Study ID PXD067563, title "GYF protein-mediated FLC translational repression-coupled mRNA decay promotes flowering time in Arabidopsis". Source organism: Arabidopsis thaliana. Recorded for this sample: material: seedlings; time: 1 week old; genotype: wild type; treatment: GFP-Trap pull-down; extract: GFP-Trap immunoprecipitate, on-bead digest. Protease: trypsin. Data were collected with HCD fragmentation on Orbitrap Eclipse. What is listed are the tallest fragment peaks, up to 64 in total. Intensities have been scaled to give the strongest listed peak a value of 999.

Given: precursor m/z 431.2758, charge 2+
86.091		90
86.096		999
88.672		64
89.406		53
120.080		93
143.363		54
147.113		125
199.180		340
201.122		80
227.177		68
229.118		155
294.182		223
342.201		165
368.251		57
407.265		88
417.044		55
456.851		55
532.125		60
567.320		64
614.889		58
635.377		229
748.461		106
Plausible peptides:
1. LLDILFK (0.50)
2. ILDIIFK (0.50)
Neutral mass: 860.537 Da
Fragment annotation for the first candidate: imm(L/I) 86.096 | imm(F) 120.080 | y1 147.113 | a2 199.180 | internal LD-CO 201.122 | b2 227.177 | internal LD 229.118 | y2 294.182 | b3 342.201 | y3 407.265 | y5 635.377 | y6 748.461